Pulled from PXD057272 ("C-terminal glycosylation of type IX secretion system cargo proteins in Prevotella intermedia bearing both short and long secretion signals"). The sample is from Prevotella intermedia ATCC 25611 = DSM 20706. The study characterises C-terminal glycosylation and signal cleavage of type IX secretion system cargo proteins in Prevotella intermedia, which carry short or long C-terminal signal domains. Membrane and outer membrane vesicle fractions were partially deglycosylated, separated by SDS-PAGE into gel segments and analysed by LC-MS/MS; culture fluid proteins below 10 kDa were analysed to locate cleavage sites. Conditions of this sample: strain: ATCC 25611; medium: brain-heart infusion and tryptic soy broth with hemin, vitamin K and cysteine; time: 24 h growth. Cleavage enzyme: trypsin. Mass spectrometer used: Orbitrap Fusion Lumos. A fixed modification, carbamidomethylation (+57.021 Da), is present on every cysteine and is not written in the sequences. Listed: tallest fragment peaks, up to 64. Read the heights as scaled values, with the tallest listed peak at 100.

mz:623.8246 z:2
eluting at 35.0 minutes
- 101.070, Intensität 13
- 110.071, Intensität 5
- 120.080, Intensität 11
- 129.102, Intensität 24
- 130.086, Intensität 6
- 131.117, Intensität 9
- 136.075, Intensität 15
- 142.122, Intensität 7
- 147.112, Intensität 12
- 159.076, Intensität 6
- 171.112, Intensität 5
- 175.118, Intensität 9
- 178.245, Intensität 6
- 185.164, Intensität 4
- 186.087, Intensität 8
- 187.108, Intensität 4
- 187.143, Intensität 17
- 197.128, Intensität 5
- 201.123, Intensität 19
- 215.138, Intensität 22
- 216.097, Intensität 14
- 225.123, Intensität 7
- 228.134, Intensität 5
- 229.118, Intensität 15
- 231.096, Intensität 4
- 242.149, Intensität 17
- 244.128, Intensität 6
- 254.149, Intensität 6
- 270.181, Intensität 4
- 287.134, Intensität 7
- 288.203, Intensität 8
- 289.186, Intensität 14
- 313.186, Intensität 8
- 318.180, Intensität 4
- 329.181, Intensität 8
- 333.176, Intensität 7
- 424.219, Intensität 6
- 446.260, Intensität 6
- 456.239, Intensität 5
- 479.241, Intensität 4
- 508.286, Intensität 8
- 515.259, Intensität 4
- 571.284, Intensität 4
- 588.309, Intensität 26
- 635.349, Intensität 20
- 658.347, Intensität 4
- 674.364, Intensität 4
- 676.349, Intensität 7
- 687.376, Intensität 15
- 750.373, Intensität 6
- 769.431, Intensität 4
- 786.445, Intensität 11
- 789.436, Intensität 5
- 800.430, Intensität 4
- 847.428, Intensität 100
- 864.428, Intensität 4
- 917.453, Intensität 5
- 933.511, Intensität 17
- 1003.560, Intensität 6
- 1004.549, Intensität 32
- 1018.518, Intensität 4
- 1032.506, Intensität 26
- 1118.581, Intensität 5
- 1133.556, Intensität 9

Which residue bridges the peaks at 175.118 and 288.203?
A residue mass of 113.084, that of leucine or isoleucine (L/I), matches the observed gap of 113.085.

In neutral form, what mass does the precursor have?
The expression (m/z − 1.00728) × 2 evaluates to 1245.635 Da.

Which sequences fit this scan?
{"ITGQPDFAEIR": "99%"}

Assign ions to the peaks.
Imm-Q (101.070) | Imm-F (120.080) | y1 (175.118) | a2 (187.143) | b2-H2O (197.128) | b2 (215.138) | b3-H2O (254.149) | int TGQ (287.134) | y2 (288.203) | y5++ (318.180) | y7++ (424.219) | y8-H2O++ (479.241) | y5 (635.349) | y6 (750.373) | y7 (847.428) | y9 (1032.506) | y10 (1133.556)

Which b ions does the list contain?
b2.

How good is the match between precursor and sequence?
Error -0.6 ppm vs. calculated m/z 623.8250.

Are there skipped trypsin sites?
No missed cleavages.